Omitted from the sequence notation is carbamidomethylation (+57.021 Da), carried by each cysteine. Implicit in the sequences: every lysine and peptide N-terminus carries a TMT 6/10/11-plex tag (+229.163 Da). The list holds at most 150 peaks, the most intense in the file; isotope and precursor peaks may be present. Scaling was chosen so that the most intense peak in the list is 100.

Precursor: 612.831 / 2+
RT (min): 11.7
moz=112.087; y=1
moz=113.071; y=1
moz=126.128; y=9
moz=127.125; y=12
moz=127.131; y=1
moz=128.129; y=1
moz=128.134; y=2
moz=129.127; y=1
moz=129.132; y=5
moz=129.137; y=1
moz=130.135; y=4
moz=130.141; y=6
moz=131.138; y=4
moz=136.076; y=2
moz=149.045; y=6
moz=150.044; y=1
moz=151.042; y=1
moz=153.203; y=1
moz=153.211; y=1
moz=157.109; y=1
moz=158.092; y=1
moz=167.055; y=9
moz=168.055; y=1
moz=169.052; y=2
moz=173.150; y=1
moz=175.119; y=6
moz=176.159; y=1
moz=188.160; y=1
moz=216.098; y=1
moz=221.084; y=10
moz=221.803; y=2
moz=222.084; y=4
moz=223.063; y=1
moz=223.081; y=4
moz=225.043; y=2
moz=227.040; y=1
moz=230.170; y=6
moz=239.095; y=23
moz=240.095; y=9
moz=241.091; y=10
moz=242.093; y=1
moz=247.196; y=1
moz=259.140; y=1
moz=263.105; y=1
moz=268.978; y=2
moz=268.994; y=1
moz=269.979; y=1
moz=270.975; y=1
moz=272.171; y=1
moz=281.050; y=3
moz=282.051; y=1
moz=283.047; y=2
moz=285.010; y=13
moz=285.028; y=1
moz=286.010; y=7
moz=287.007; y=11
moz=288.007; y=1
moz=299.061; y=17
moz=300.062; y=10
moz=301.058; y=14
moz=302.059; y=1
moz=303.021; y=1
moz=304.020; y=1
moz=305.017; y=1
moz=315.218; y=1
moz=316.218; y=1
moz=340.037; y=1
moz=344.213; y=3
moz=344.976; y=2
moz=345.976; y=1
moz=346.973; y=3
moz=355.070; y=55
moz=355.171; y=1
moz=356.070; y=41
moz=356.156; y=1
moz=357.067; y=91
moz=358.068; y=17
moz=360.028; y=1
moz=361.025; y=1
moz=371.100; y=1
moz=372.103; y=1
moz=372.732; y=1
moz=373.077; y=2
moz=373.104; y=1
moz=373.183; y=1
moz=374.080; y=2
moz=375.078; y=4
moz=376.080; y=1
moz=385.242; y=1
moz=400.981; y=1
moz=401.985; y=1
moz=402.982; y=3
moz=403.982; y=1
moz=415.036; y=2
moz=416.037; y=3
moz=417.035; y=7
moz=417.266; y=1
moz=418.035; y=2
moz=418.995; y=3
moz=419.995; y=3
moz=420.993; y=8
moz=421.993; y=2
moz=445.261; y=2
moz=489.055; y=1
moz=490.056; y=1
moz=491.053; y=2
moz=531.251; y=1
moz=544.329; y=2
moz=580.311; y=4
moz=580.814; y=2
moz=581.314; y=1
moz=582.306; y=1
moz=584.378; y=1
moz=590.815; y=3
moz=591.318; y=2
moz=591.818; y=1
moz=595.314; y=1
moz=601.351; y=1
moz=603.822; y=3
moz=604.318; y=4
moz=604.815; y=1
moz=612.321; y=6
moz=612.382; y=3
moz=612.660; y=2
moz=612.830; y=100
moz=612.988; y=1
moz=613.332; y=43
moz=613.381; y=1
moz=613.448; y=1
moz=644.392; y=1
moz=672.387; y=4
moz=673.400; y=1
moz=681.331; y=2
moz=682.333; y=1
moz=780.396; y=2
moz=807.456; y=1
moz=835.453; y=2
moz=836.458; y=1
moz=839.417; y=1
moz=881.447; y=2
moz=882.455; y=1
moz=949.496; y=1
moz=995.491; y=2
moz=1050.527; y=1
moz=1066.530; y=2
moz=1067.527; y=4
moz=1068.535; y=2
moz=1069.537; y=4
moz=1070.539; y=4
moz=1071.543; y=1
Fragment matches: immonium R-17 (112.087) | tag reporter (126.128) | tag reporter (127.125) | tag reporter (127.131) | tag reporter (128.129) | tag reporter (128.134) | tag reporter (129.127) | tag reporter (129.132) | tag reporter (129.137) | tag reporter (130.135) | tag reporter (130.141) | tag reporter (131.138) | immonium Y (136.076) | y1-18 (157.109) | y1-17 (158.092) | y1 (175.119) | whole tag (230.170) | y2-17 (259.140) | a1 (316.218) | b1 (344.213) | y3-17 (373.183) | a2 (417.266) | b2 (445.261) | b3 (544.329) | b4 (601.351) | precursor-18^2 (603.822) | precursor-17^2 (604.318) | precursor-17^2 isotope (604.815) | precursor^2 (612.830) | precursor^2 isotope (613.332) | a5 (644.392) | b5 (672.387) | y6 (681.331) | y6 isotope (682.333) | y7 (780.396) | a6 (807.456) | b6 (835.453) | b6 isotope (836.458) | y8 (881.447) | y8 isotope (882.455) | b7 (949.496)
Best match: NTVGAYNTR
Est. probability: 0.90
PTMs: only the fixed ones | Monoisotopic mass: 1223.6461 Da | Share of listed intensity explained: 33% | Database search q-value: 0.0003 | Observed mass: 1223.647 Da | Order taken from the database: none

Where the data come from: Taxon: Oceanidesulfovibrio marinus. Experimental condition: run type: fraction series; strain: CS1; material: cells. Proteolysis: trypsin. Which instrument and fragmentation? Q Exactive Plus and HCD.